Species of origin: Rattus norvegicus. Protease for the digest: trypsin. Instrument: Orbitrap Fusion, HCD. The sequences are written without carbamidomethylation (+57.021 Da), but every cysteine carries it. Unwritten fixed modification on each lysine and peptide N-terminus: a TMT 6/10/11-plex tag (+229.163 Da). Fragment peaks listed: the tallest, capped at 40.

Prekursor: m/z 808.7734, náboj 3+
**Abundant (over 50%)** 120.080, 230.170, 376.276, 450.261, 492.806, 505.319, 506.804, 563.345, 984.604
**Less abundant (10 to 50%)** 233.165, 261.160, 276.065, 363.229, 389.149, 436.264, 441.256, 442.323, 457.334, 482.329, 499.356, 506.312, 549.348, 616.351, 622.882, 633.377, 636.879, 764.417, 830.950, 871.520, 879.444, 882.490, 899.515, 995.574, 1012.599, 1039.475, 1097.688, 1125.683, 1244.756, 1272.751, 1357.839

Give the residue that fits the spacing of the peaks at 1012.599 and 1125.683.
It works out to 113.084, which fits leucine or isoleucine (L/I) (residue mass 113.084).

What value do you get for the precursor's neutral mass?
The neutral mass is 2423.298 Da, from (m/z − 1.00728) × 3.

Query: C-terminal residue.
The residue is lysine (K).

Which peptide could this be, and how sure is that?
1) IRPESSILFLCDMQEK	very high

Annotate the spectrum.
120.080: imm F, 230.170: intact tag, 233.165: LF-CO internal, 261.160: LF internal, 276.065: CD internal, 363.229: b4++, 376.276: y1+, 389.149: LCD internal, 441.256: b6-H2O++, 450.261: b6++, 482.329: b2-NH3+, 499.356: b2+, 505.319: y2+, 506.804: b7++, 563.345: b8++, 616.351: y3-NH3+, 633.377: y3+, 636.879: b9++, 764.417: y4+, 830.950: b12++, 871.520: a6+, 879.444: y5+, 882.490: b6-NH3+, 899.515: b6+, 984.604: a7+, 995.574: b7-NH3+, 1012.599: b7+, 1039.475: y6+, 1097.688: a8+, 1125.683: b8+, 1244.756: a9+, 1272.751: b9+